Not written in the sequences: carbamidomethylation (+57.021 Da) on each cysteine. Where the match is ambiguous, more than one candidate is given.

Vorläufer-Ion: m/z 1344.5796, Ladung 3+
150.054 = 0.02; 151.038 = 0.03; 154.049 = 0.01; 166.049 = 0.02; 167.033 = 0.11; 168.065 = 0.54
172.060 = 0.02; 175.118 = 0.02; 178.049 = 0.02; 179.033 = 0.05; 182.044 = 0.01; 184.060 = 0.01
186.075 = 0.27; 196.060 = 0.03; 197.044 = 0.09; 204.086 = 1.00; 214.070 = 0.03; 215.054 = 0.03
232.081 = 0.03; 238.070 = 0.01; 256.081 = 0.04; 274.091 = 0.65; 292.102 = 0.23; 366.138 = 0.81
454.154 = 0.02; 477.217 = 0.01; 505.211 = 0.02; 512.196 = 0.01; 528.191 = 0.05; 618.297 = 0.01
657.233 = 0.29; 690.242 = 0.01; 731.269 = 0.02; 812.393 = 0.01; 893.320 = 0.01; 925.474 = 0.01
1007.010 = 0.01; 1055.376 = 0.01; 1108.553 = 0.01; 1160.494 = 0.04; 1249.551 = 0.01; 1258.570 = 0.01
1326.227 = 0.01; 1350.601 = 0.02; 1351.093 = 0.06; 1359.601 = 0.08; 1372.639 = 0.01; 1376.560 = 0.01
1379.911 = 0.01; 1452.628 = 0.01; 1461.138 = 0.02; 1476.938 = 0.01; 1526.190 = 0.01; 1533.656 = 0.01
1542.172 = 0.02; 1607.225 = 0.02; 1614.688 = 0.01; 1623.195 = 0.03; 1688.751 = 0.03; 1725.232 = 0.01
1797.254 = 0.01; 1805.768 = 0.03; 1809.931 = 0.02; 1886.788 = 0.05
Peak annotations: nothing assigned
Suggested sequence: none found
Precursor neutral mass: 4030.717 Da

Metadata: The proteins underwent trypsin digestion. Fragmented by HCD.